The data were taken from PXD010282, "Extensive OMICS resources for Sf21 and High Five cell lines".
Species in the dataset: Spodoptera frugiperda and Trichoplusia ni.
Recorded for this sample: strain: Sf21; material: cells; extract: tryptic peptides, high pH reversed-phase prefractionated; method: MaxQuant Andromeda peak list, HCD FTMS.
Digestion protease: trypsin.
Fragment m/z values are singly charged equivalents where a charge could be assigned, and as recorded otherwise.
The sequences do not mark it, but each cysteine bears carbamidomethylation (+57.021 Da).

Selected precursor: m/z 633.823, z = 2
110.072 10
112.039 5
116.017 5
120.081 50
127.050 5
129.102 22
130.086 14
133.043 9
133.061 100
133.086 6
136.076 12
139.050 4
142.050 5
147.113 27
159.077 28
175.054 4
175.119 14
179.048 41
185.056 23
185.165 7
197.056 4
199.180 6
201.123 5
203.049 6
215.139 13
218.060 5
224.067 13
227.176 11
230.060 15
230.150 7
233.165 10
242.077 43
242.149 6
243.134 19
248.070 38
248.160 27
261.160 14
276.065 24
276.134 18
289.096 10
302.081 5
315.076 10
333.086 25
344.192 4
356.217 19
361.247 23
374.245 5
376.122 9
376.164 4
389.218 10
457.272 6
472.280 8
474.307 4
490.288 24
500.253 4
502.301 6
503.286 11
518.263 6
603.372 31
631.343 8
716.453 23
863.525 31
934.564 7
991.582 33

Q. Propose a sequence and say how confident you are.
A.
1) N(+0.98)CGAFLLELTK 99%

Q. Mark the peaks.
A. imm(F) = 120.08, a2 = 248.07, y9 = 991.58, y7 = 863.53, y5 = 603.37, y1 = 147.11, y2 = 248.16, b3 = 333.09, b2 = 276.07, y4 = 490.29, y3 = 361.25, y6 = 716.45, y1-H2O = 129.10, internal-LE = 243.13, internal-LLE = 356.22, internal-GAF = 276.13, y1-NH3 = 130.09, internal-FL = 261.16, internal-LT = 215.14, internal-FLLE = 503.29, internal-LL = 227.18, internal-GAFL = 389.22, internal-CGA = 289.10, b3-H2O = 315.08, internal-FL-CO = 233.17, imm(C(cam)) = 133.04, y4-H2O = 472.28, y8 = 934.56, y2-H2O = 230.15, internal-LL-CO = 199.18, internal-FLL = 374.25, internal-CG = 218.06

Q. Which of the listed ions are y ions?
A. y1, y2, y3, y4, y5, y6, y7, y8 and y9.

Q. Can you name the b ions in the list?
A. b2 and b3.

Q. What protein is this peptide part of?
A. SFRICE_005766 (SFRICE_005766, A0A2H1W582, Spodoptera frugiperda), residues 300 to 310; number of other genes with the same peptide: 2.